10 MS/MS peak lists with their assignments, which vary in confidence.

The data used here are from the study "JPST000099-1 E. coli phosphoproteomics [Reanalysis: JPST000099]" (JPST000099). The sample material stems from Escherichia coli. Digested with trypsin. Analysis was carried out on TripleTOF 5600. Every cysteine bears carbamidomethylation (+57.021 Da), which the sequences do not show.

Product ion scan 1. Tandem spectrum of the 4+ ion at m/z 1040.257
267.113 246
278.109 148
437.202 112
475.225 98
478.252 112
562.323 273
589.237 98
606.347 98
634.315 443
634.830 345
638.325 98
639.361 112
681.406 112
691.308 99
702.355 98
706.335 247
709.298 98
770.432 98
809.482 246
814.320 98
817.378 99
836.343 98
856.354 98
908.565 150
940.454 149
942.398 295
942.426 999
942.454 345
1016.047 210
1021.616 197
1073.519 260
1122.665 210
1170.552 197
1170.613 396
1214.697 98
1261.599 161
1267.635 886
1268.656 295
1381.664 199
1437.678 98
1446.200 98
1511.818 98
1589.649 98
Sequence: T(ph)VLEALPAASHPM(ox)DVM(ox)RTGVSALGCTLPEKEGHTVSGAR (very low) / TVLEALPAAS(ph)HPM(ox)DVM(ox)RTGVSALGCTLPEKEGHTVSGAR (very low) / TVLEALPAASHPM(ox)DVM(ox)RTGVS(ph)ALGCTLPEKEGHTVSGAR (very low)
Peak annotations (top candidate): y(12) = 1267.635, b(12)++ = 634.315, b(11) = 1170.552, b(27)-NH3++ = 1437.678, b(27)++ = 1446.200

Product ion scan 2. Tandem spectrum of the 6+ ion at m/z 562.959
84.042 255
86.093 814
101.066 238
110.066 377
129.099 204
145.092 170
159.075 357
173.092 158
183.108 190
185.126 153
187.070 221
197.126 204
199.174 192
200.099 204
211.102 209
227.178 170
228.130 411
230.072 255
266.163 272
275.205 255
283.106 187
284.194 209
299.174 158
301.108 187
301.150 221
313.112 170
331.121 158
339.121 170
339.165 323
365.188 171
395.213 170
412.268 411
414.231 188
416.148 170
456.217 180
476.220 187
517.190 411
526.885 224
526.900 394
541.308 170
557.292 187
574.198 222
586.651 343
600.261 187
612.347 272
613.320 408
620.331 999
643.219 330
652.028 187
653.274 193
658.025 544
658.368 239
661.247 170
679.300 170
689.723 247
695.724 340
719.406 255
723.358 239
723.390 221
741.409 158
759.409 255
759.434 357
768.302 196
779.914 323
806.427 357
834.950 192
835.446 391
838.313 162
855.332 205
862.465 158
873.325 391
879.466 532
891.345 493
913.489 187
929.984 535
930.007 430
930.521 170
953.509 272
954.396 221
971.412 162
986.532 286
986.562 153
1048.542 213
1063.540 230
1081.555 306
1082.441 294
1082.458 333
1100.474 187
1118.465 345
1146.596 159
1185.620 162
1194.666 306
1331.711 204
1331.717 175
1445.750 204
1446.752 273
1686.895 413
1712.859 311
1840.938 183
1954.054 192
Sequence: DANDTGSTEVQVALLTAQINHLQGHFAEHKK (high)
Monoisotopic mass: 3371.6858 Da; Order taken from the database: D1-A2, N3-D4, G6-S7, T8-E9, V10-Q11, H21-L22, G24-H25
Peak annotations: y(16)+++ = 620.331, y(17)+++ = 658.025, y(16)++ = 929.984, y(15)++ = 879.466, b(9) = 891.345, y(14) = 1686.895, y(3) = 412.268, b(5) = 517.190, y(14)-NH3++ = 835.446, b(9)-H2O = 873.325, a(2) = 159.075, b(11) = 1118.465, y(15)+++ = 586.651, y(18)+++ = 695.724, y(13)++ = 779.914, y(9) = 1081.555, y(17)++ = 986.532, y(12) M+1 = 1446.752, int. HK = 266.163, y(5) = 612.347, y(8) = 953.509, y(2) = 275.205, y(19)+++ = 719.406, y(6) = 759.409, y(9)-H2O = 1063.540, b(2) = 187.070, int. TAQ = 301.150, y(11) = 1331.711, y(12) = 1445.750, y(17)-H2O = 1954.054, y(14)-H2O++ = 834.950, b(3)-H2O = 283.106, y(16)-H2O = 1840.938, int. LL = 227.178, b(4) = 416.148, y(4) = 541.308, b(7) = 661.247, b(22)++ = 1146.596, y(6)-H2O = 741.409, int. TA = 173.092, int. QVA = 299.174

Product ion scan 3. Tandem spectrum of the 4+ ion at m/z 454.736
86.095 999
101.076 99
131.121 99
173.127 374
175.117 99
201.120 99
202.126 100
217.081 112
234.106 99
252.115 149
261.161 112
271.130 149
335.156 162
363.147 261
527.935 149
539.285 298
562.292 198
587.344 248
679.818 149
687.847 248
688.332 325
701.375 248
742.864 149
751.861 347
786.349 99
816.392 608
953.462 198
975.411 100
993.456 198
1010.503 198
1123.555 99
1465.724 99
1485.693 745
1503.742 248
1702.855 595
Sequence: LSIQGGHLGHDNNGGIAR (high)
Monoisotopic mass: 1814.9136 Da; Order taken from the database: G5-H7, L8-G9, N12-A17
Peak annotations: immonium L/I = 86.095, y(15)-NH3 = 1485.693, y(8) = 816.392, y(17) = 1702.855, a(2) = 173.127, y(15)++ = 751.861, b(6)-NH3 = 539.285, y(14)++ = 687.847, y(7) = 701.375, y(11)++ = 562.292, y(9) = 953.462, y(10)-NH3 = 993.456, y(15)-H2O++ = 742.864, y(1) = 175.117, b(2) = 201.120, y(11) = 1123.555

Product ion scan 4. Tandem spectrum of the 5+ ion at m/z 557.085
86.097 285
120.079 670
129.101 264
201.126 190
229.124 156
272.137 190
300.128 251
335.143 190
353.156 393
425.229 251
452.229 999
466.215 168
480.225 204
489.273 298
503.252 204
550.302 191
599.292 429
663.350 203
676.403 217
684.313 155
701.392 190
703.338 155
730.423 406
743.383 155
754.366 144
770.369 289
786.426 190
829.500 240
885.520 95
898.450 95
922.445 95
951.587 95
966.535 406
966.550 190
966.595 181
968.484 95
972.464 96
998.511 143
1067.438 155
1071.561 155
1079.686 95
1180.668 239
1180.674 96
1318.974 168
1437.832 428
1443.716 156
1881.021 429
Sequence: HSQVFSTAEDNQSAVTIHVLQGERK (fairly high)
Monoisotopic mass: 2780.3842 Da; Order taken from the database: H1-Q3, S6-Q12, S13-V15, T16-I17, L20-Q21, G22-K25
Peak annotations: b(4) = 452.229, immonium F = 120.079, b(5) = 599.292, y(13) = 1437.832, y(6) = 730.423, b(3) = 353.156, y(4) = 489.273, immonium L/I = 86.097, y(1)-H2O = 129.101, y(7) = 829.500, int. VT = 201.126, b(3)-H2O = 335.143, y(8) = 966.550, y(10) = 1180.674

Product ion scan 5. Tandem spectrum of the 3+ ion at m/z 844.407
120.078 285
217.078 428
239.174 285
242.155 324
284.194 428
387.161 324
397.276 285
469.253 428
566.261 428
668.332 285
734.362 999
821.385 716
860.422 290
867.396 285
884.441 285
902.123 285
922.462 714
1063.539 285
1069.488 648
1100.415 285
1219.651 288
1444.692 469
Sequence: IAVLITDEFEDSEFTSPADEFR (low)
Peak annotations: y(7) = 821.385, y(9) = 1069.488, b(13)-H2O = 1444.692, b(3) = 284.194, y(4) = 566.261, immonium F = 120.078, b(4) = 397.276

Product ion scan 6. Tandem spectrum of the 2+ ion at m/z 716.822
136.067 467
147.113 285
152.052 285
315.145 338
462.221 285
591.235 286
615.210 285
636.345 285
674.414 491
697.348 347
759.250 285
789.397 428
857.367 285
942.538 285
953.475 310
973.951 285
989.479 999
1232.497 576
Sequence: SLY(ph)EADLVDEAK (medium) / S(ph)LYEADLVDEAK (very low)
Peak annotations (top candidate): y(9) = 989.479, y(10) = 1232.497, y(7) = 789.397, y(1) = 147.113, y(4) = 462.221, b(6) = 759.250

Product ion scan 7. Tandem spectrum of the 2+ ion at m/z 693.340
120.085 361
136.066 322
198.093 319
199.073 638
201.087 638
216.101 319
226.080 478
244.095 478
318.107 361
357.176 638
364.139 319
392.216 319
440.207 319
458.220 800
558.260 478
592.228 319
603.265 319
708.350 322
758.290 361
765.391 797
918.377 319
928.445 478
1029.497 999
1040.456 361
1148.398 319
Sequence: NELTYGFQSAQK (fairly high)
Monoisotopic mass: 1384.6623 Da; Order taken from the database: N1-E2, G6-S9, A10-K12
Peak annotations: y(9) = 1029.497, b(4) = 458.220, y(7) = 765.391, b(3) = 357.176, b(2)-H2O = 226.080, b(2) = 244.095, y(8) = 928.445, b(9) = 1040.456, a(2) = 216.101, b(4)-H2O = 440.207

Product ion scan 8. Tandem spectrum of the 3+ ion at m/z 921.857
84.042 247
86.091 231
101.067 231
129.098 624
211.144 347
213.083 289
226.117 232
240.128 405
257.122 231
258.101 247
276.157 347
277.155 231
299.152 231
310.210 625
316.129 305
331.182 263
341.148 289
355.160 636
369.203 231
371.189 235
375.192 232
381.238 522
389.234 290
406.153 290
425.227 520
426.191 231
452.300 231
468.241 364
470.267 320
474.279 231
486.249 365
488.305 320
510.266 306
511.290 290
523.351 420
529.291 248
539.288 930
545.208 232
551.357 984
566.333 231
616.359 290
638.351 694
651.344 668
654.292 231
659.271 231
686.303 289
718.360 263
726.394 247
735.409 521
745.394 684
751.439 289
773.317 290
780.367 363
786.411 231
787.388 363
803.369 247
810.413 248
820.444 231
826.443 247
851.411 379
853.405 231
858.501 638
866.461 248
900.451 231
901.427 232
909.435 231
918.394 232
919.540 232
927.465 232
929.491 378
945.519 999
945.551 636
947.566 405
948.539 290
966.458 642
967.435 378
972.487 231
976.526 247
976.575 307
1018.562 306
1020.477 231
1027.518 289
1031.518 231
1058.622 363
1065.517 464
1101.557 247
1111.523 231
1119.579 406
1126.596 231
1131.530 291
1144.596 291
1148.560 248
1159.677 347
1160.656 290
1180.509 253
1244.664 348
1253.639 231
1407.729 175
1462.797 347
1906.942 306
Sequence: AVAPLVPAADALVLDSTTLSIEQVIEK (fairly high)
Monoisotopic mass: 2762.5317 Da; Order taken from the database: A1-V6, P7-T17, E26-K27
Peak annotations: y(8) = 945.519, b(6) = 551.357, y(6) = 745.394, y(7) = 858.501, y(9) = 1058.622, y(2) = 276.157, y(10) = 1159.677, y(4) = 488.305, y(3) = 389.234, y(5) = 616.359

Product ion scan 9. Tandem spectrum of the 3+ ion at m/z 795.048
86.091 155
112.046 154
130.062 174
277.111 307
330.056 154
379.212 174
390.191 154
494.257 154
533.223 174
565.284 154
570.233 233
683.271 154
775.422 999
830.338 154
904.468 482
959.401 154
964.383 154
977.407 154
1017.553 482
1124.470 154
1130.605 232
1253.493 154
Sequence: QDQTDIEM(ox)FELLEPIADGFR (fairly high)
Monoisotopic mass: 2382.1049 Da; Order taken from the database: Q1-E7, P14-I15, A16-D17, G18-R20
Peak annotations: y(7) = 775.422, y(8) = 904.468, y(9) = 1017.553, b(5)-H2O = 570.233, y(10) = 1130.605, y(3) = 379.212, y(5) = 565.284, b(7) = 830.338, b(8)-H2O = 959.401, b(8) = 977.407, b(9) = 1124.470, b(10) = 1253.493

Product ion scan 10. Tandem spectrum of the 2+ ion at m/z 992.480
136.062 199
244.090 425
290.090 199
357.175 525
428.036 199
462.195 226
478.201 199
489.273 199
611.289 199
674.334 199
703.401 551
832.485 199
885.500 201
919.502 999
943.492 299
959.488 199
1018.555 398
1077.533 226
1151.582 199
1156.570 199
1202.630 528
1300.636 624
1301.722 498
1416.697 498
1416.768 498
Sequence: NELLDVS(ph)DVSETINSIR (medium) / NELLDVSDVS(ph)ETINSIR (very low)
Peak annotations (top candidate): y(8) = 919.502, y(6) = 703.401, b(3) = 357.175, y(13)-H3PO4 = 1416.697, b(2) = 244.090, y(9) = 1018.555, precursor-H3PO4++ = 943.492, y(4) = 489.273